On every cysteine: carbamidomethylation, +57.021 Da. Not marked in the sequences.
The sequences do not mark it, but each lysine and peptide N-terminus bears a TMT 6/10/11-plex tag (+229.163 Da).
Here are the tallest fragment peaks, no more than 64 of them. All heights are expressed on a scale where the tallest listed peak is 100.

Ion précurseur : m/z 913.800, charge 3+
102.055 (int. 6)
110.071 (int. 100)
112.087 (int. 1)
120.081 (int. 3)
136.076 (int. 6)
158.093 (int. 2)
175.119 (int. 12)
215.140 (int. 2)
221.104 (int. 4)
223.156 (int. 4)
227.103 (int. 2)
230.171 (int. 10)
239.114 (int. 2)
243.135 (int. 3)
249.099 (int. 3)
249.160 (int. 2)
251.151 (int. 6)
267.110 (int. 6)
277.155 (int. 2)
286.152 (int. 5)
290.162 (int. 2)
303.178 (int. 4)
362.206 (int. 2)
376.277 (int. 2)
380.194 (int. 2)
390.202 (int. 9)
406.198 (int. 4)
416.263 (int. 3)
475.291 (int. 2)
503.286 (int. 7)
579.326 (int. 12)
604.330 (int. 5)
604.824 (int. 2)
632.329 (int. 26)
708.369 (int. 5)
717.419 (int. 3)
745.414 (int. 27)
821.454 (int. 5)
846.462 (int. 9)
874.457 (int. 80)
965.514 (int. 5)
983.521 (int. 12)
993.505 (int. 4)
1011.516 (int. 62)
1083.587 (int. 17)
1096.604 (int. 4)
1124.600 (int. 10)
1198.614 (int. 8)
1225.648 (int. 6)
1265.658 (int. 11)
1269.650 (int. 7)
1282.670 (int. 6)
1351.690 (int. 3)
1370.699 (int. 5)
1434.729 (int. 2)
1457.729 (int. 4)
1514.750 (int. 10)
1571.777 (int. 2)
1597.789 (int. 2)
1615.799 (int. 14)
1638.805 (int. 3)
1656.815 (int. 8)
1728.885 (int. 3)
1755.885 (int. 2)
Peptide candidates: {"CLELEHLTGSTADVYLEYIQR": "confident"}
Mods: only the fixed ones | Chemical formula: C118[13C]4H192N29[15N]O39S | Bonds covered: 20 of 20 | Residues the ladder does not order: none
Annotated peaks:
- immonium E, 102.055
- immonium H, 110.071
- immonium R-NH3, 112.087
- immonium Y, 136.076
- y1-NH3, 158.093
- y1, 175.119
- internal LT, 215.140
- internal HL-CO, 223.156
- tag ion, 230.171
- internal EH-CO, 239.114
- internal LE, 243.135
- internal EH-H2O, 249.099
- internal YL-CO, 249.160
- internal HL, 251.151
- internal EH, 267.110
- internal YL, 277.155
- y2-NH3, 286.152
- y2, 303.178
- a1, 362.206
- internal LEH, 380.194
- b1, 390.202
- internal YLE, 406.198
- y3, 416.263
- a2, 475.291
- b2, 503.286
- y4, 579.326
- a3, 604.330
- b3, 632.329
- y5, 708.369
- a4, 717.419
- b4, 745.414
- y6, 821.454
- a5, 846.462
- b5, 874.457
- a6, 983.521
- b6-H2O, 993.505
- b6, 1011.516
- y8, 1083.587
- a7, 1096.604
- b7, 1124.600
- y9, 1198.614
- b8, 1225.648
- y10, 1269.650
- b9, 1282.670
- b10-H2O, 1351.690
- y11, 1370.699
- y12, 1457.729
- y13, 1514.750
- y14-H2O, 1597.789
- y14, 1615.799
- b13-H2O, 1638.805
- b13, 1656.815
- y15, 1728.885
- b14, 1755.885

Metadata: The sample is from Homo sapiens. Sample conditions: strain: iPSC line with NKX2-1 GFP and SFTPC tdTomato reporters; material: iPSC-derived alveolar epithelial type 2 cells; genotype: doxycycline-inducible KRAS G12D in AAVS1; extract: whole proteome; tmt mix: doxycycline vs vehicle. Protein digestion was performed with trypsin. Recorded on Q Exactive HF-X. Fragment peaks have been charge-reduced to 1+ wherever their charge could be determined.